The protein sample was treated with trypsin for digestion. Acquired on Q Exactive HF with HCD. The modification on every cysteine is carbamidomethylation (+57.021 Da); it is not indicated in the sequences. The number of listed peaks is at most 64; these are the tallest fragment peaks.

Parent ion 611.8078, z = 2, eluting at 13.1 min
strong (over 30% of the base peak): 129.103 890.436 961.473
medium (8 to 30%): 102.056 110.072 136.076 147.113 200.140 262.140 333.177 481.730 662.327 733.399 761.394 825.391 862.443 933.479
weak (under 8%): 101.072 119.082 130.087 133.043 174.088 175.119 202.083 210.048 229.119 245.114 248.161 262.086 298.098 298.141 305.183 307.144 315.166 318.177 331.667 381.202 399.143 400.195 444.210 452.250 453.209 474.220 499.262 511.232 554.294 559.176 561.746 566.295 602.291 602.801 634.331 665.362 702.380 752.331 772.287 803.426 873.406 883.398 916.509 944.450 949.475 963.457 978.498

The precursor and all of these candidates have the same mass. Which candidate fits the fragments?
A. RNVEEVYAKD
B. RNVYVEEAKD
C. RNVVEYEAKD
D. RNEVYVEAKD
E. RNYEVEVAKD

RNEVYVEAKD, choice D. The number of matched b and y ions is 5 for A, 6 for B, 6 for C, 10 for D and 6 for E.

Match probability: 0.99
Labelled peaks: 102.06 [E immonium] | 136.08 [Y immonium] | 245.11 [y2-NH3] | 262.14 [y2] | 315.17 [y3-H2O] | 331.67 [b5²⁺] | 333.18 [y3] | 381.20 [b6²⁺] | 400.20 [b3] | 444.21 [y4-H2O] | 499.26 [b4] | 602.80 [prec-H2O²⁺] | 634.33 [a5] | 662.33 [b5] | 733.40 [a6] | 761.39 [b6] | 862.44 [a7] | 873.41 [b7-NH3] | 890.44 [b7] | 933.48 [a8] | 944.45 [b8-NH3] | 961.47 [b8]
Probable co-eluting peptide: TCHCVNFGTK [z=2] - 147.11 [y1] | 248.16 [y2] | 262.09 [b2] | 305.18 [y3] | 399.14 [b3] | 452.25 [y4] | 559.18 [b4] | 566.30 [y5] | 665.36 [y6] | 772.29 [b6] | 825.39 [y7]